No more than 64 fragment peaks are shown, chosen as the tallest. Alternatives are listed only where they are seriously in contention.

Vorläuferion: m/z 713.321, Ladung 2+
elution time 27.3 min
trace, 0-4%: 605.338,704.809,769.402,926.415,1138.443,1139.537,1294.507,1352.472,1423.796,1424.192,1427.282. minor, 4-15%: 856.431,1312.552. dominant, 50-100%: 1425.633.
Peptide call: YYRDDFYDRL (prob. 60%); something unlisted (prob. 40%)
Identified fragments: {"1138.443": "b_8+", "1294.507": "b_9+", "926.415": "y_7-NH3+", "704.809": "prec-NH3++", "1425.633": "prec+"}

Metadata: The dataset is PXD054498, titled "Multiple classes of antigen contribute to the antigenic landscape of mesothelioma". Source species: Homo sapiens. Pleural effusion cells lysed; HLA class I complexes immunoprecipitated with W6/32 on Protein A resin, eluted with 10% acetic acid, filtered through a 5 kDa cutoff; Evosep One Whisper 20 SPD, timsTOF Pro 2 DDA with iRT peptides. Experimental condition: material: pleural effusion cells; clinical group: epithelioid malignant pleural mesothelioma; extract: HLA class I peptides (W6/32 immunoprecipitation). Enzyme: none (no digestion step). Acquisition was done on Bruker Daltonics timsTOF series.